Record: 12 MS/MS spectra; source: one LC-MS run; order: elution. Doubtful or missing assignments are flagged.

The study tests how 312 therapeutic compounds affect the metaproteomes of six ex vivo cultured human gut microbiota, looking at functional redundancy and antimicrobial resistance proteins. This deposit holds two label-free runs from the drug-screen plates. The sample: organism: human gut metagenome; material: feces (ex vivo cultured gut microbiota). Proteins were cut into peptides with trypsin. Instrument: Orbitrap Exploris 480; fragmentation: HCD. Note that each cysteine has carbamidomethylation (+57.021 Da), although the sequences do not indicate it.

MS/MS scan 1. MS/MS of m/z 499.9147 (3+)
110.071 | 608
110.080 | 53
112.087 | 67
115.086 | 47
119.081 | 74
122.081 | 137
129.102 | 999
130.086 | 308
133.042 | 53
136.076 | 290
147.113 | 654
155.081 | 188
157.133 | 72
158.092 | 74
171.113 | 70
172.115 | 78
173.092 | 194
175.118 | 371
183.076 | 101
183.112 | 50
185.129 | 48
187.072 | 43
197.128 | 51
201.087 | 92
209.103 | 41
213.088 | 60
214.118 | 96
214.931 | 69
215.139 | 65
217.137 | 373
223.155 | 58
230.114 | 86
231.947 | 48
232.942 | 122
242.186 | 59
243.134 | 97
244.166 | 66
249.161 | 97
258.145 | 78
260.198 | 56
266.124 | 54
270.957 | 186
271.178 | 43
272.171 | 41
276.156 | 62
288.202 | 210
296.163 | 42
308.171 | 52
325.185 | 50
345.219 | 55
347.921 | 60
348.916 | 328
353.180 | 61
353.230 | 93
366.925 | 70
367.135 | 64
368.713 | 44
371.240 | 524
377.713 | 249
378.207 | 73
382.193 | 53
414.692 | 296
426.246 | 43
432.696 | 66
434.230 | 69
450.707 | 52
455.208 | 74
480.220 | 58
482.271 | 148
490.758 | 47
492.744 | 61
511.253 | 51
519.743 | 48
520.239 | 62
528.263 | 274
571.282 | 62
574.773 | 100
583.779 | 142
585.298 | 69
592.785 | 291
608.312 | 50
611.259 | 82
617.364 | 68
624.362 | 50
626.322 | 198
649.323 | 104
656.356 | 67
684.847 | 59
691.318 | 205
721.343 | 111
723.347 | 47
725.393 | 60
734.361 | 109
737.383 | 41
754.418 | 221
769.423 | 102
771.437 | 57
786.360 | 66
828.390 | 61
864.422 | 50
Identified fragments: 147.113: y1+; 276.156: y2+; 434.230: y4+; 571.282: y5+; 492.744: y8++; 528.263: y9++; 592.785: y10++; 649.323: y11++; 684.847: y12++; 201.087: b2+; 129.102: y1-H2O+; 130.086: y1-NH3+; 258.145: y2-H2O+; 209.103: y4-NH3++; 583.779: y10-H2O++; 183.076: b2-H2O+; 296.163: b3-H2O+; 173.092: a2+; 110.071: imm. H; 112.087: imm. R-NH3
Best match: EALEAQREHGTEK (0.99)
Theoretical neutral mass: 1496.7219 Da

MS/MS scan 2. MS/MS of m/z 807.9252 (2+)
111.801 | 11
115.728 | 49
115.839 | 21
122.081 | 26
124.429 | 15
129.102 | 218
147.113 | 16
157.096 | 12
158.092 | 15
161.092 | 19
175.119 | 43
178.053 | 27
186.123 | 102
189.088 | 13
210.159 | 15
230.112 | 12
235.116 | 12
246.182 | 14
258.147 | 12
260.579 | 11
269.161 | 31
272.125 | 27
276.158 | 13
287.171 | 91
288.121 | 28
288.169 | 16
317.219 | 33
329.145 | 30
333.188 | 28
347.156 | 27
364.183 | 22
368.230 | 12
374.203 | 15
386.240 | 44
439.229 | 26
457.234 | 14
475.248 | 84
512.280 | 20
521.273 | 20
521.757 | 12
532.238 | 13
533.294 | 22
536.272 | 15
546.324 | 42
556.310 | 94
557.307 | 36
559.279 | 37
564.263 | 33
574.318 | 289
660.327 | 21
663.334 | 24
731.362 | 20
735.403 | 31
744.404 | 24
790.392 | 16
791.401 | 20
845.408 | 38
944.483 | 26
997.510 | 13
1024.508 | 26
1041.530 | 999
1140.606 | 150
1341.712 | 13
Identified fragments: 175.119: y1+; 333.188: y3+; 559.279: y5+; 660.327: y6+; 731.362: y7+; 845.408: y8+; 944.483: y9+; 1041.530: y10+; 521.273: y10++; 1140.606: y11+; 189.088: b2+; 347.156: b4+; 475.248: b5+; 574.318: b6+; 158.092: y1-NH3+; 1024.508: y10-NH3+; 272.125: b3-H2O+; 329.145: b4-H2O+; 457.234: b5-H2O+; 556.310: b6-H2O+; 161.092: a2+; 546.324: a6+; 186.123: internal-GK; 269.161: internal-TGK-H2O; 287.171: internal-TGK; 288.121: internal-ESA; 374.203: internal-STGK; 386.240: internal-TGKV
Best match: TSTGKVPVNATPESAR (0.99)
Theoretical neutral mass: 1613.8373 Da

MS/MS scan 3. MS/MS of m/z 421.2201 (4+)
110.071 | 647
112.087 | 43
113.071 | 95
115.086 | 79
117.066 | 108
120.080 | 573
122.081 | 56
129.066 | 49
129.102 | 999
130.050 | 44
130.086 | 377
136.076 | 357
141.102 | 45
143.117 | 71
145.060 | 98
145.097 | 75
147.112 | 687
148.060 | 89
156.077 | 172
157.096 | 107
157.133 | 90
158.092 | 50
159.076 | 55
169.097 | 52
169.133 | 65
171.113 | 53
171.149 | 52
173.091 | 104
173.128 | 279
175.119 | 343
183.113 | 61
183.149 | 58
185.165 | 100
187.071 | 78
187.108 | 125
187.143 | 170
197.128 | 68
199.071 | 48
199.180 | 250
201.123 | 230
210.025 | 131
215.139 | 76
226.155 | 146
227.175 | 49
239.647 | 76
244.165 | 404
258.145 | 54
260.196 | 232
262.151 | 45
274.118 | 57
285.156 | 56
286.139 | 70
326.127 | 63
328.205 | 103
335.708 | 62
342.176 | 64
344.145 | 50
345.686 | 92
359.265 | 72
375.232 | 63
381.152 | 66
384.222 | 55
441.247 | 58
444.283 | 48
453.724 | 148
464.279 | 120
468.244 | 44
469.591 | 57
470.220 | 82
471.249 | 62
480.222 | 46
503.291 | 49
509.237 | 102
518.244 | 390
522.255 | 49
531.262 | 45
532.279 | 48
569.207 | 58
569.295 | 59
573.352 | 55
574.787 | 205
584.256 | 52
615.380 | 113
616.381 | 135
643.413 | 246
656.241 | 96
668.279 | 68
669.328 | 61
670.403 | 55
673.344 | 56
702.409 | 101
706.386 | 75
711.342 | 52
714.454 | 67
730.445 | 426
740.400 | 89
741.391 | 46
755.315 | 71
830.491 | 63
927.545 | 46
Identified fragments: 147.112: y1+; 260.196: y2+; 187.143: y3++; 702.409: y6+; 830.491: y7+; 927.545: y8+; 464.279: y8++; 469.591: y12+++; 532.279: y14+++; 145.060: b2+; 656.241: b6+; 755.315: b7+; 129.102: y1-H2O+; 130.086: y1-NH3+; 117.066: a2+; 326.127: internal-GMH; 381.152: internal-HQD; 480.222: internal-HQDV; 110.071: imm. H
Best match: SGMHQDVPKDDVIIK (0.99)
Theoretical neutral mass: 1680.8505 Da

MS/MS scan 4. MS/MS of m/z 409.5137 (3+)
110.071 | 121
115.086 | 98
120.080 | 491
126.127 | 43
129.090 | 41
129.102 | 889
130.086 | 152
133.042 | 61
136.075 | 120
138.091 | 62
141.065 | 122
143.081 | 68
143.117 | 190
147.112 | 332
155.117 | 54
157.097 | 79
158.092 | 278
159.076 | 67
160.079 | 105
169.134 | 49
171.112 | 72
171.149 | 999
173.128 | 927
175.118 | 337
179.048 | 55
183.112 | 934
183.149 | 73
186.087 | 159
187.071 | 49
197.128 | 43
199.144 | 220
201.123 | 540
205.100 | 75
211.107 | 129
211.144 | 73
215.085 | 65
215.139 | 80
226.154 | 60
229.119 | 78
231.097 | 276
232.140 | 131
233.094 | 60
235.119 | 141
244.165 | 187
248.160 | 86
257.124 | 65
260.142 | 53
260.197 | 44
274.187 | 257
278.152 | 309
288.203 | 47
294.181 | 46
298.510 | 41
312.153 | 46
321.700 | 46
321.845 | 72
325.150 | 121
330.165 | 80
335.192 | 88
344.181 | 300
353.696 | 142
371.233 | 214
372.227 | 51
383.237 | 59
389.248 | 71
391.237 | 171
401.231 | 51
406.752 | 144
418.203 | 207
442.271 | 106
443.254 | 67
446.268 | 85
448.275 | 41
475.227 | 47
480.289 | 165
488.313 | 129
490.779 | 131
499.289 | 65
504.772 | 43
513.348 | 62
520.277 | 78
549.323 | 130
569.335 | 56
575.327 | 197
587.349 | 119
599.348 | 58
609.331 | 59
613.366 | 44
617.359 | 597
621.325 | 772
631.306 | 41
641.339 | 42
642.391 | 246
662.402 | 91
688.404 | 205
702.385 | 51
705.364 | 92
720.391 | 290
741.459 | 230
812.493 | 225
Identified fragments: 175.118: y1+; 232.140: y2+; 418.203: y4+; 231.097: b2+; 158.092: y1-NH3+; 110.071: imm. H; 120.080: imm. F
Best match: TEHM[Oxidation]FFGEGR (0.90)
Theoretical neutral mass: 1225.5186 Da

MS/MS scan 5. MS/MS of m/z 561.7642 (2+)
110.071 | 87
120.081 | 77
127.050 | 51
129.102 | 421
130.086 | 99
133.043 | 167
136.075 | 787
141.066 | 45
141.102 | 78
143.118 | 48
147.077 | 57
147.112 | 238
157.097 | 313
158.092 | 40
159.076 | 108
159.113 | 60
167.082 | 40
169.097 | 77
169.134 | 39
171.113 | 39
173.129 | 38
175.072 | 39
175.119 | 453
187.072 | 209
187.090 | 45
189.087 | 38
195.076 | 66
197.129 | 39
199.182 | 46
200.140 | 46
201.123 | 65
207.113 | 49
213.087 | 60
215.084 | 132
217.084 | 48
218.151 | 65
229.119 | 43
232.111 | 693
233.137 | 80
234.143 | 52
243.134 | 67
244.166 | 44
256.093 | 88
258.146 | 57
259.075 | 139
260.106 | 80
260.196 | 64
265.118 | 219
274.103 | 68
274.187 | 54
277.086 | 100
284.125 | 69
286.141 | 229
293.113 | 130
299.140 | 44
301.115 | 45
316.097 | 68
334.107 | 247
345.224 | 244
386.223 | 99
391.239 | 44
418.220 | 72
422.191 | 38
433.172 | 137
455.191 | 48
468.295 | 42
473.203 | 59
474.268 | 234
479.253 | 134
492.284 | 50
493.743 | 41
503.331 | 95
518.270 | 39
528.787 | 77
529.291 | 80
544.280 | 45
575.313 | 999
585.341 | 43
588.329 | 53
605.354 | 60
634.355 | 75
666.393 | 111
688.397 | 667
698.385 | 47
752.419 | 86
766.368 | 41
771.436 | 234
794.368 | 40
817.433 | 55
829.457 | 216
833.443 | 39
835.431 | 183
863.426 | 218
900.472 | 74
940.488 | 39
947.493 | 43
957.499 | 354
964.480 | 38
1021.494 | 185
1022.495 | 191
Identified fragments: 147.112: y1+; 260.196: y2+; 391.239: y3+; 492.284: y4+; 634.355: y6+; 863.426: y8+; 260.106: b2+; 129.102: y1-H2O+; 130.086: y1-NH3+; 133.043: a1+; 232.111: a2+
Best match: CVNDAATMIK (0.90)
Theoretical neutral mass: 1121.5209 Da
Probably co-isolated: VGEM[Oxidation]ITEAVR/2 at m/z 560.79, with 157.097: b2+; 175.119: y1+; 274.187: y2+; 286.141: b3+; 345.224: y3+; 433.172: b4+; 474.268: y4+; 575.313: y5+; 688.397: y6+; 835.431: y7+; 964.480: y8+; 1021.494: y9+

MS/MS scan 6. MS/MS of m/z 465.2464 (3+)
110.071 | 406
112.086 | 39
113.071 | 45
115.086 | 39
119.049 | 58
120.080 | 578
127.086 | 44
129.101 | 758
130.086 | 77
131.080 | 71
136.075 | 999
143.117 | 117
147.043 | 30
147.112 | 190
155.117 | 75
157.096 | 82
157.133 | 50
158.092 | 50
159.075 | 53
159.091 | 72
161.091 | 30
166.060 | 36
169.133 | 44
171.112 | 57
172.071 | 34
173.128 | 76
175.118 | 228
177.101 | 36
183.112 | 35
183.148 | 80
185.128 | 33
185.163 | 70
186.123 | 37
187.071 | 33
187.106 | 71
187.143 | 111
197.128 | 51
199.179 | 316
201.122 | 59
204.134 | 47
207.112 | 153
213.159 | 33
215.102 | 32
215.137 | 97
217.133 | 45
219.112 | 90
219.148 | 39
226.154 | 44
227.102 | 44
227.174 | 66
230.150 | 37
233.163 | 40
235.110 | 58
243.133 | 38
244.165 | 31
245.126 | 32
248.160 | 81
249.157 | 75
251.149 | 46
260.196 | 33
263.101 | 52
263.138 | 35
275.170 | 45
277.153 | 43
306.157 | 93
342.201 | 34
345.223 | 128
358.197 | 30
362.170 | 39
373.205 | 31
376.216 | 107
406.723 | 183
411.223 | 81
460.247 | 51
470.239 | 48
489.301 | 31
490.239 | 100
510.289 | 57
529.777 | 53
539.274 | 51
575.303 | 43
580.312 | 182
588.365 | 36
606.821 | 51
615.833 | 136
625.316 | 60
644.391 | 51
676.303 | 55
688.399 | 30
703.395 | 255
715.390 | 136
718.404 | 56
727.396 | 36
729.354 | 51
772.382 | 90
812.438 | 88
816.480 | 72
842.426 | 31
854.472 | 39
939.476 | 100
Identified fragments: 175.118: y1+; 306.157: y2+; 490.239: y4+; 715.390: y6+; 358.197: y6++; 812.438: y7+; 406.723: y7++; 159.075: b2+; 158.092: y1-NH3+; 131.080: a2+; 112.086: imm. R-NH3; 120.080: imm. F; 136.075: imm. Y
Best match: GTYIFPPKPSMR (0.70) or YATLRLPSGEMR (0.05)
More than one peptide fits the precursor and some of the fragments.

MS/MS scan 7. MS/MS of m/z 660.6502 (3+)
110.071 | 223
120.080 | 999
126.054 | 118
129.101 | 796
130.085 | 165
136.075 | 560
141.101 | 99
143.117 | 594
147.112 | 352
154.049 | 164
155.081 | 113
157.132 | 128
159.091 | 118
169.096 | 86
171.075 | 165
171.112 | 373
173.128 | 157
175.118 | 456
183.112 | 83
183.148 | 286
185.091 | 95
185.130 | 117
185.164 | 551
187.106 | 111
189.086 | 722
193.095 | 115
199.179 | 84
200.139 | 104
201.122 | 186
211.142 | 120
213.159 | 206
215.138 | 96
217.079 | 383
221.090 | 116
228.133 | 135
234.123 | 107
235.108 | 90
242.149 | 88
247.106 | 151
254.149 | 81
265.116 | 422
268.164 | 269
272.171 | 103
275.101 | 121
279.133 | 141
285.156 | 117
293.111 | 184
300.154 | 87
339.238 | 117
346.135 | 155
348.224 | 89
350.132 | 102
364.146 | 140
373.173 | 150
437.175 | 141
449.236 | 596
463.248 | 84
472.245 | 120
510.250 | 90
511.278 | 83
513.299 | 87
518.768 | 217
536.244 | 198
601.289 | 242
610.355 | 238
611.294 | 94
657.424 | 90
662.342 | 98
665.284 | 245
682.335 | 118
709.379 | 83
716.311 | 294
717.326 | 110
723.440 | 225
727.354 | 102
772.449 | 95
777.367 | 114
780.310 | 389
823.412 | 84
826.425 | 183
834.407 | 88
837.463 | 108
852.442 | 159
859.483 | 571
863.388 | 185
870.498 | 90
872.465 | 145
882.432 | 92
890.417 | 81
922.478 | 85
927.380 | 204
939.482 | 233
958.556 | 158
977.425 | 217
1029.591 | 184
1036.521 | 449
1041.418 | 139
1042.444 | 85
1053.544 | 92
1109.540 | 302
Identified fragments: 175.118: y1+; 437.175: y3+; 536.244: y4+; 665.284: y5+; 780.310: y6+; 927.380: y7+; 1041.418: y8+; 777.367: y13++; 882.432: y15++; 217.079: b2+; 727.354: b7+; 826.425: b8+; 1053.544: b10+; 472.245: y4-CH4SO+; 601.289: y5-CH4SO+; 716.311: y6-CH4SO+; 977.425: y8-CH4SO+; 922.478: b9-NH3+; 1036.521: b10-NH3+; 518.768: b10-NH3++; 189.086: a2+; 339.238: internal-PIK; 511.278: internal-PIKGD; 120.080: imm. F
Best match: SEPIKGDVLNFDEVM[Oxidation]DR (0.99)
Theoretical neutral mass: 1978.9306 Da

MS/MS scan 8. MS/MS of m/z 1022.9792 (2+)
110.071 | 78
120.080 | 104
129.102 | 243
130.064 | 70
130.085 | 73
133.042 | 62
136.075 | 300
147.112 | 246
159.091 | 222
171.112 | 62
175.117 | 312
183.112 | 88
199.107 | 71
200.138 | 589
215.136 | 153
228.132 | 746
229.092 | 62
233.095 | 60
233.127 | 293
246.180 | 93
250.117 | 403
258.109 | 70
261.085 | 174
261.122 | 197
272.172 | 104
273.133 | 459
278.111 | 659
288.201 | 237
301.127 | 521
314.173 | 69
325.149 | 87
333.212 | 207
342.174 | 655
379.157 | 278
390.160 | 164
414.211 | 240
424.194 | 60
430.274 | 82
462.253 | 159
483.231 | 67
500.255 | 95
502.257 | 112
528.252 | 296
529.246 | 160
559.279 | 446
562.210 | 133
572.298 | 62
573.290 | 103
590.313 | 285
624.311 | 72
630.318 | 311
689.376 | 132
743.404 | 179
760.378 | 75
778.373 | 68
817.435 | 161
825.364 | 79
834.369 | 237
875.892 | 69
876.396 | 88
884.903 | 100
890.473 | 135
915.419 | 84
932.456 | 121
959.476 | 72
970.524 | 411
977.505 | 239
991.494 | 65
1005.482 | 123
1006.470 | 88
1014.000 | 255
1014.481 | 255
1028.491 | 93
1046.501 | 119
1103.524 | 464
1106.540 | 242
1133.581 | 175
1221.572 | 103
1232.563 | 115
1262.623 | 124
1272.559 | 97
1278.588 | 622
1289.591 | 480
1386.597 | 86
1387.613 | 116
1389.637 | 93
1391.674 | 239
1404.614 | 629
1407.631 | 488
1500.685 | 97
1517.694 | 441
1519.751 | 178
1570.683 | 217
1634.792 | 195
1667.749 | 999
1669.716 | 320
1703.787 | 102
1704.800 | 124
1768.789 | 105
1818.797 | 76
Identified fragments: 147.112: y1+; 246.180: y2+; 333.212: y3+; 462.253: y4+; 590.313: y5+; 689.376: y6+; 817.435: y7+; 932.456: y8+; 1046.501: y9+; 1103.524: y10+; 1232.563: y11+; 1289.591: y12+; 1404.614: y13+; 1517.694: y14+; 1703.787: y15+; 228.132: b2+; 342.174: b3+; 528.252: b4+; 129.102: y1-H2O+; 130.085: y1-NH3+; 572.298: y5-H2O+; 573.290: y5-NH3+; 1028.491: y9-H2O+; 1272.559: y12-NH3+; 1386.597: y13-H2O+; 325.149: b3-NH3+; 624.311: b5-NH3+; 200.138: a2+; 500.255: a4+; 414.211: internal-INW; 159.091: imm. W; 1704.800: y15+ 13C
Best match: NINWLDGEGNDQVQESVK (0.99)
Theoretical neutral mass: 2043.9498 Da

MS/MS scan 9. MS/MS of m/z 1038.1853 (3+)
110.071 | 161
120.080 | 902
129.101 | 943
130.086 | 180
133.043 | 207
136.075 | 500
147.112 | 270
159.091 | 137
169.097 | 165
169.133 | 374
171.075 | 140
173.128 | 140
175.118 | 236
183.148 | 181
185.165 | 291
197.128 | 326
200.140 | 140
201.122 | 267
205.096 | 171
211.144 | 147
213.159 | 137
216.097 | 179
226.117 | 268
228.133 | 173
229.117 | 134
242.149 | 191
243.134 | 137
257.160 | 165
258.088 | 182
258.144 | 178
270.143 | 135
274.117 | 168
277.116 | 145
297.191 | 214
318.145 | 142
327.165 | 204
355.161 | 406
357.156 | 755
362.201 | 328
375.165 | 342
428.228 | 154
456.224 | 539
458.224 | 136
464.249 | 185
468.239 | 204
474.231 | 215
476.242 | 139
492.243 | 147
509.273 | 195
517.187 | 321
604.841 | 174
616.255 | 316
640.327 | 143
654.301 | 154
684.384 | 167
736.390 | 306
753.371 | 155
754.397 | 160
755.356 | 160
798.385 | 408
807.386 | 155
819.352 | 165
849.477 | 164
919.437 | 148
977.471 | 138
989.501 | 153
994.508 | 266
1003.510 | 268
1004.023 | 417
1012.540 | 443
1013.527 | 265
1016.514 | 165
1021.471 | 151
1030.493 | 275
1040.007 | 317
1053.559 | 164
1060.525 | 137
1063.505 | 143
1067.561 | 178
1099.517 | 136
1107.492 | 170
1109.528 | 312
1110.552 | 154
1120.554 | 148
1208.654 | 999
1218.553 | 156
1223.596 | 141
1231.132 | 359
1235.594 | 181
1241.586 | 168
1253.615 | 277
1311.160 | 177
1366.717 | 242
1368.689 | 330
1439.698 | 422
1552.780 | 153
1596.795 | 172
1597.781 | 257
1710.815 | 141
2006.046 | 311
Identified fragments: 147.112: y1+; 362.201: y3+; 509.273: y4+; 736.390: y6+; 849.477: y7+; 1012.540: y8+; 1208.654: y10+; 604.841: y10++; 1366.717: y12+; 1596.795: y14+; 2006.046: y18+; 1003.510: y18++; 1231.132: y22++; 1311.160: y23++; 205.096: b2+; 492.243: b5+; 1107.492: b10+; 129.101: y1-H2O+; 130.086: y1-NH3+; 257.160: y2-H2O+; 258.144: y2-NH3+; 994.508: y18-H2O++; 274.117: b3-H2O+; 375.165: b4-H2O+; 474.231: b5-H2O+; 807.386: b15-H2O++; 464.249: a5+; 297.191: internal-PAK; 357.156: internal-VCP; 456.224: internal-PCVV; 517.187: internal-VCPC; 640.327: internal-PAKLDD; 120.080: imm. F; 133.043: imm. C(cam); 136.075: imm. Y
Best match: FGSTVCPCVVPAKLDDGTPVYINLFSQK (0.90)
Theoretical neutral mass: 3111.5409 Da

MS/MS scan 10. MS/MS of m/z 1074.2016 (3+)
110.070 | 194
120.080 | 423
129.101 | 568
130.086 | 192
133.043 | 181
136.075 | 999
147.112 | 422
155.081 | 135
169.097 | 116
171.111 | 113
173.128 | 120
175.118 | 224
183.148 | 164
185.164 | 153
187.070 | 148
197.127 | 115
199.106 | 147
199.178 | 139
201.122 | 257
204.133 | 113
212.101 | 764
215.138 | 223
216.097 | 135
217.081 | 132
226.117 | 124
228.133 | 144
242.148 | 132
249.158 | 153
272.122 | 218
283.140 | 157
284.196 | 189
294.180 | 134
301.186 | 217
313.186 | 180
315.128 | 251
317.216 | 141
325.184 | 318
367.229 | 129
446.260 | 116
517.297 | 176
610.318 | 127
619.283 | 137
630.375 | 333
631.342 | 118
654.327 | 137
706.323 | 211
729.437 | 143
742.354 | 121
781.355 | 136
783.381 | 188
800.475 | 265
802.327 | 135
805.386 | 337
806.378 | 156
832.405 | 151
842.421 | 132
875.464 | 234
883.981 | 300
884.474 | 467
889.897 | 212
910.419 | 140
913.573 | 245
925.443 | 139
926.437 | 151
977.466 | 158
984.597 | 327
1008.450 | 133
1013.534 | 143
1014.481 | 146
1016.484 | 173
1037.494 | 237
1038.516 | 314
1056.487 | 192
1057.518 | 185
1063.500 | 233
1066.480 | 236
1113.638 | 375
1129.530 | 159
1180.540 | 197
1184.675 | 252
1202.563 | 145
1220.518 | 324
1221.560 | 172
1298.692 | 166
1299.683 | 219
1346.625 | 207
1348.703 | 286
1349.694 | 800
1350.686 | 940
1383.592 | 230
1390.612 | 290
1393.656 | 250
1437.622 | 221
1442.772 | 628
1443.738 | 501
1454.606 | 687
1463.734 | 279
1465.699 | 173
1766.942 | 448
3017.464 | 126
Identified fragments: 147.112: y1+; 317.216: y3+; 446.260: y4+; 517.297: y5+; 630.375: y6+; 729.437: y7+; 800.475: y8+; 913.573: y9+; 984.597: y10+; 1113.638: y11+; 1184.675: y12+; 1442.772: y15+; 1766.942: y18+; 883.981: y18++; 706.323: b7+; 805.386: b8+; 1220.518: b13+; 1383.592: b14+; 1454.606: b15+; 889.897: b18++; 129.101: y1-H2O+; 130.086: y1-NH3+; 875.464: y18-NH3++; 1465.699: y30-H2O++; 199.106: b2-NH3+; 1390.612: b15-CH4SO+; 1437.622: b15-NH3+; 1202.563: b25-NH3++; 228.133: internal-AVG; 272.122: internal-VGD; 283.140: internal-APN; 284.196: internal-LAV; 315.128: internal-NAE; 325.184: internal-PNL; 136.075: imm. Y
Best match: SKGM[Oxidation]NTAVGDEGGYAPNLGSNAEALAVIAEAVK (0.99)
Theoretical neutral mass: 3219.5718 Da

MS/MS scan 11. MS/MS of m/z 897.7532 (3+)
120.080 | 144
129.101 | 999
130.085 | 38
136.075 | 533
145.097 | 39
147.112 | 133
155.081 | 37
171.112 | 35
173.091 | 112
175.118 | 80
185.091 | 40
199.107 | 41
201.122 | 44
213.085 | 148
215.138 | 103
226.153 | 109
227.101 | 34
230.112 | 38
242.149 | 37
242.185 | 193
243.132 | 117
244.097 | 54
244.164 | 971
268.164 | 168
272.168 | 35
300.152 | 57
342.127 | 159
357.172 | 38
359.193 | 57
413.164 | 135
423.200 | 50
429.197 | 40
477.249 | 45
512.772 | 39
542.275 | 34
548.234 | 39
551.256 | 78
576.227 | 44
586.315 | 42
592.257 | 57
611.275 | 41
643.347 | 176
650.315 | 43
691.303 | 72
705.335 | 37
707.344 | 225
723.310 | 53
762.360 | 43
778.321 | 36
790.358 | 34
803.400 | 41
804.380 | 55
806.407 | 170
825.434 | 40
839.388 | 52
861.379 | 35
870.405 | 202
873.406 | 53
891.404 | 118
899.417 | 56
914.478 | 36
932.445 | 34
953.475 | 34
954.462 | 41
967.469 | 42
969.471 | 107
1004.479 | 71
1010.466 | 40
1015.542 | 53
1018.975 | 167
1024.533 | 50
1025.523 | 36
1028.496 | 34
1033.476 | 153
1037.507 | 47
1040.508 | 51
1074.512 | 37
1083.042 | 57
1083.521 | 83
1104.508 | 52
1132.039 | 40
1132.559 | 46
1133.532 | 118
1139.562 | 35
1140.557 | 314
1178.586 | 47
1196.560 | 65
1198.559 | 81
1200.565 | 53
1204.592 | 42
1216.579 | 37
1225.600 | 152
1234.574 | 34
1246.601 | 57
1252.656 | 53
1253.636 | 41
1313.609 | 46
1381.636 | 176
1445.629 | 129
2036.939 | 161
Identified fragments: 175.118: y1+; 423.200: y3+; 551.256: y4+; 650.315: y5+; 707.344: y6+; 870.405: y7+; 1033.476: y8+; 1104.508: y9+; 1445.629: y12+; 723.310: y12++; 243.132: b2+; 592.257: b5+; 705.335: b6+; 762.360: b7+; 891.404: b8+; 1004.479: b9+; 1133.532: b10+; 1246.601: b11+; 643.347: y6-CH4SO+; 806.407: y7-CH4SO+; 969.471: y8-CH4SO+; 1040.508: y9-CH4SO+; 1381.636: y12-CH4SO+; 215.138: a2+; 300.152: internal-LGE; 342.127: internal-PDE; 413.164: internal-PDEA; 429.197: internal-GELE; 576.227: internal-PDEAY; 120.080: imm. F; 136.075: imm. Y
Best match: IESDFLGELEIPDEAYYGVQTM[Oxidation]R (0.99)
Theoretical neutral mass: 2690.2422 Da
Probably co-isolated: ATLKPEGQQALDQLYTQLSNMDPK/3 at m/z 897.13, with 147.112: y1+; 173.091: b2+; 244.164: y2+; 691.303: y6+; 804.380: y7+; 825.434: b8+; 932.445: y8+; 1024.533: b10+

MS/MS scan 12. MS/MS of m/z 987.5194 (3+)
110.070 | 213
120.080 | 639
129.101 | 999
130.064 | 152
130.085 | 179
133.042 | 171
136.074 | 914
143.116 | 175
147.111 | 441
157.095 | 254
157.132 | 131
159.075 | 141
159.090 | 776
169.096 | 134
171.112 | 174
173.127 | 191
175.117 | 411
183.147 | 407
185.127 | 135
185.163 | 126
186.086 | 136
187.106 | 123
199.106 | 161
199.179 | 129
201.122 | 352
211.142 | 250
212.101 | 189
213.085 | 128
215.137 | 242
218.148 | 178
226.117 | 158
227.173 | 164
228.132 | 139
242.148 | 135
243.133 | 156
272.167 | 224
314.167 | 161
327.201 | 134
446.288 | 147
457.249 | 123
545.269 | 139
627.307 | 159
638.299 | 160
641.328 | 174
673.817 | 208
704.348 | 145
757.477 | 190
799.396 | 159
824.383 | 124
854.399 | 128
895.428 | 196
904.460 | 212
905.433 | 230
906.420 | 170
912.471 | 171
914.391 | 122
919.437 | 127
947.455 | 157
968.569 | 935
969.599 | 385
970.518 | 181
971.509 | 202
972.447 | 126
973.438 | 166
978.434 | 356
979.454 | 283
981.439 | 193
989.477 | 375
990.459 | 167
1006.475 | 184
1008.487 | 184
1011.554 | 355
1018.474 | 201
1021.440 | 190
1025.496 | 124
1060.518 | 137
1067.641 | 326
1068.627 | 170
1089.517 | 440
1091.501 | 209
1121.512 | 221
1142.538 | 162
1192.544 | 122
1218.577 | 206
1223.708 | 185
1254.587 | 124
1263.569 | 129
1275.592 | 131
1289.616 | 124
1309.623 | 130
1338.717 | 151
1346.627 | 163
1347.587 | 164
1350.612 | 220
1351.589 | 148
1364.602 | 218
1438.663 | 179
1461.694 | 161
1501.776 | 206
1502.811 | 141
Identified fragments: 147.111: y1+; 173.127: y3++; 446.288: y4+; 757.477: y7+; 968.569: y9+; 1067.641: y10+; 201.122: b2+; 1018.474: b10+; 1089.517: b11+; 1275.592: b12+; 638.299: b12++; 1346.627: b13+; 673.817: b13++; 947.455: b18++; 129.101: y1-H2O+; 130.085: y1-NH3+; 215.137: y4-NH3++; 1142.538: b22-NH3++; 242.148: internal-AGL; 136.074: imm. Y; 159.090: imm. W
Best match: VTDKM[Oxidation]DAAGLAWAIYDGVVPNPTITVVK (0.90)
Theoretical neutral mass: 2959.5365 Da